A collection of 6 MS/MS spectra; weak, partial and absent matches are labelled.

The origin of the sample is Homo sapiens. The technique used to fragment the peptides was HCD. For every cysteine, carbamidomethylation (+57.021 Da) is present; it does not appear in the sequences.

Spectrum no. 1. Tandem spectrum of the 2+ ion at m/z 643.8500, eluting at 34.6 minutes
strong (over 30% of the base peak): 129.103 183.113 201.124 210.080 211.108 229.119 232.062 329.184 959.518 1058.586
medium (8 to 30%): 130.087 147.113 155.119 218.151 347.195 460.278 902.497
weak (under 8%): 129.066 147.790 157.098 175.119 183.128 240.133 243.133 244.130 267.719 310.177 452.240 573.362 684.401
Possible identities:
1) (+42.01)-SVVGSNQLIEAK - fairly confident
Peak labels:
- 211.108: b2-H2O
- 201.124: a2
- 959.518: y9
- 229.119: b2
- 1058.586: y10
- 129.103: y1-H2O
- 329.184: y3-H2O
- 460.278: y4
- 218.151: y2
- 147.113: y1
- 347.195: y3
- 130.087: y1-NH3
- 902.497: y8
- 573.362: y5
- 684.401: y6-NH3
- 310.177: b3-H2O
- 157.098: int VG
- 243.133: int IE
- 244.130: int VGS

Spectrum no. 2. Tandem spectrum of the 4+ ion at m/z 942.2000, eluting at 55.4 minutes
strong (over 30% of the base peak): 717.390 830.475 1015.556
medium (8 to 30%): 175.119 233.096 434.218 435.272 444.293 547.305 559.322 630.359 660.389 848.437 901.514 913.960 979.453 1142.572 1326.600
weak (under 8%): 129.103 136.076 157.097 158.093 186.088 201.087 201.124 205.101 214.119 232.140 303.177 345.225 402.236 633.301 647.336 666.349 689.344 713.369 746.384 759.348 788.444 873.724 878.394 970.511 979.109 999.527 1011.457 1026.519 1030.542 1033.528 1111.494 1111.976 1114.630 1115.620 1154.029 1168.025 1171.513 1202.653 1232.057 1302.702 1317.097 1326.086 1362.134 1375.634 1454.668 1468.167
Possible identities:
1) CAGRVPEEDLKRTMM(+15.99)ACGGSIQTSVNALSADVLGR - tentative
2) CAGRVPEEDLKRTM(+15.99)MACGGSIQTSVNALSADVLGR - tentative
The peaks do not settle the modification site.
Peak labels (top candidate):
- 717.390: y7
- 830.475: y8
- 1015.556: y10
- 630.359: y6
- 901.514: y9
- 444.293: y4
- 559.322: y5
- 175.119: y1
- 979.453: b27 3+
- 1326.600: b24 2+
- 233.096: int TM
- 1114.630: y11
- 232.140: y2
- 345.225: y3
- 205.101: int TM-CO
- 186.088: int NA
- 214.119: int VN
- 158.093: y1-NH3
- 1302.702: y13
- 201.124: int SI
- 1011.457: b17 2+

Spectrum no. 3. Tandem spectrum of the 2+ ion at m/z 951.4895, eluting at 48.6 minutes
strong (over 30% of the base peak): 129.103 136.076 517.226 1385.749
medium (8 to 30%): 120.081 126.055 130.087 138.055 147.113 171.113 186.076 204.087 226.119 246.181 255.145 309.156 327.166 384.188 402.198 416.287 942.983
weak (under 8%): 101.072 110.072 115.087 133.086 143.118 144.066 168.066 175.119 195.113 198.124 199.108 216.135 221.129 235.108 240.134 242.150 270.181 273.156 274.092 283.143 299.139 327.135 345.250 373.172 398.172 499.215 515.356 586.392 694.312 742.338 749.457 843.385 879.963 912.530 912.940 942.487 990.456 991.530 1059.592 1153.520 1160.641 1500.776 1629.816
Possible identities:
1) GSKEDPQTFYYAVAVVK - confident
Peak labels:
- 129.103: y1-H2O
- 517.226: b5
- 1385.749: y12
- 136.076: Y immonium
- 147.113: y1
- 246.181: y2
- 226.119: int PQ
- 402.198: b4
- 120.081: F immonium
- 327.166: int PQT
- 130.087: y1-NH3
- 384.188: b4-H2O
- 416.287: y4
- 309.156: int PQT-H2O
- 942.983: precursor-H2O 2+ isotope
- 255.145: b3-H2O
- 171.113: int AV
- 273.156: b3
- 143.118: int AV-CO
- 345.250: y3
- 1160.641: y10
- 1500.776: y13
- 499.215: b5-H2O
- 198.124: int PQ-CO
- 101.072: Q immonium
- 216.135: int SK
- 373.172: int KED
- 749.457: y7
- 843.385: b8
- 1059.592: y9
- 586.392: y6
- 299.139: int YY-CO
- 742.338: b7
- 235.108: int YA
- 942.487: precursor-H2O 2+
- 398.172: int YYA
- 990.456: b9
- 515.356: y5
- 1629.816: y14
- 694.312: b12 2+
- 270.181: int VAV
- 1153.520: b10
- 242.150: int AVA
- 327.135: int YY

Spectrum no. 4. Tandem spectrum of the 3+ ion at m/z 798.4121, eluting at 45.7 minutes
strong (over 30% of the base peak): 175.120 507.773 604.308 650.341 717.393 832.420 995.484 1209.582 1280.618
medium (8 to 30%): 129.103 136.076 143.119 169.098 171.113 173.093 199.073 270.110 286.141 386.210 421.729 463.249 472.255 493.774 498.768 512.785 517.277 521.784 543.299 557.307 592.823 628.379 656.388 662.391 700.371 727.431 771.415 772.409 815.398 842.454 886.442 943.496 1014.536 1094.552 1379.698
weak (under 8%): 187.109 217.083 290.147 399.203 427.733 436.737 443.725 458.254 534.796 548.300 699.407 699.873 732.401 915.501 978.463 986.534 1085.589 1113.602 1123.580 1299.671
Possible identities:
1) KRGTGGVDTAAVADVYDISNIDR - confident
Peak labels:
- 995.484: y8
- 717.393: y6
- 604.308: y5
- 507.773: b11 2+
- 832.420: y7
- 1209.582: y10
- 1280.618: y11
- 650.341: b14 2+
- 175.120: y1
- 771.415: b8
- 1094.552: y9
- 472.255: b10 2+
- 1014.536: b11
- 463.249: b10-H2O 2+
- 498.768: b11-H2O 2+
- 517.277: y4
- 656.388: b7
- 943.496: b10
- 286.141: int VAD
- 136.076: Y immonium
- 143.119: int AV-CO
- 171.113: int AV
- 815.398: y7-NH3
- 772.409: b16-H2O 2+
- 592.823: b13 2+
- 173.093: int TA
- 1379.698: y12
- 199.073: int DT-H2O
- 700.371: y6-NH3
- 386.210: b8 2+
- 1113.602: b12
- 436.737: b9 2+
- 1299.671: b14
- 427.733: b9-H2O 2+
- 699.873: b15 2+
- 290.147: y2
- 217.083: int DT
- 915.501: a10
- 978.463: y8-NH3
- 548.300: b12-H2O 2+

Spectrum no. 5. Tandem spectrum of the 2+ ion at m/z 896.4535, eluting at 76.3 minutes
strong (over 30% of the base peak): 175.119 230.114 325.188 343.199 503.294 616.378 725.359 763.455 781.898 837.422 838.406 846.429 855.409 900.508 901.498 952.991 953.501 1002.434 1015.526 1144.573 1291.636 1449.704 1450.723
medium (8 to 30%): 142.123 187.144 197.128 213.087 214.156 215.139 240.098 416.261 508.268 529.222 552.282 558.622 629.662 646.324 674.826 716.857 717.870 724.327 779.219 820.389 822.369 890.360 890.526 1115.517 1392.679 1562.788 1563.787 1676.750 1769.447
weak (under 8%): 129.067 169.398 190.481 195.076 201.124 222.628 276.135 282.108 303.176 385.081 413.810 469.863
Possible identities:
1) TQLGTFEDHFLSLQR - confident
Peak labels:
- 725.359: y12 2+
- 900.508: y7
- 781.898: y13 2+
- 763.455: y6
- 503.294: y4
- 837.422: y14-NH3 2+
- 616.378: y5
- 325.188: b3-H2O
- 1015.526: y8
- 1449.704: y12
- 230.114: b2
- 1144.573: y9
- 175.119: y1
- 1291.636: y10
- 343.199: b3
- 1563.787: y13 isotope
- 646.324: y10 2+
- 1392.679: y11
- 716.857: y12-NH3 2+
- 213.087: b2-NH3
- 1562.788: y13
- 508.268: y8 2+
- 416.261: y3
- 303.176: y2
- 201.124: int LS

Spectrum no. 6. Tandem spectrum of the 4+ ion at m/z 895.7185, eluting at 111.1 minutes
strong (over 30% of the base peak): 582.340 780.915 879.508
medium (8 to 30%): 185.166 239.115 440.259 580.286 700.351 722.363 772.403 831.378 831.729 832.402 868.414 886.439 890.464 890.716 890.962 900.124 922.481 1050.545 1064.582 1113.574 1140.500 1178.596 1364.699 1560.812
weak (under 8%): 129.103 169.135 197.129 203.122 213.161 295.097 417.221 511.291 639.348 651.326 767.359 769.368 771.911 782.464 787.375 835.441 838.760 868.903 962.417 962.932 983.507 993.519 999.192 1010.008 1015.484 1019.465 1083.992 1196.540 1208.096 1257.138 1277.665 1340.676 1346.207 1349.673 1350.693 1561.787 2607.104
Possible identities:
1) (+43.01)-VNVPISQKFTDLFEKMVPVSVQQSLAAYNQR - fairly confident
Peak labels:
- 780.915: y14 2+
- 1178.596: y10
- 1364.699: y12
- 1050.545: y9
- 922.481: y8
- 722.363: y6
- 239.115: b2-H2O
- 1560.812: y14
- 772.403: y14-NH3 2+
- 580.286: y4
- 651.326: y5
- 417.221: y3
- 1277.665: y11
- 639.348: int PVSVQQ
- 511.291: int PVSVQ
- 835.441: y7
- 771.911: y14-H2O 2+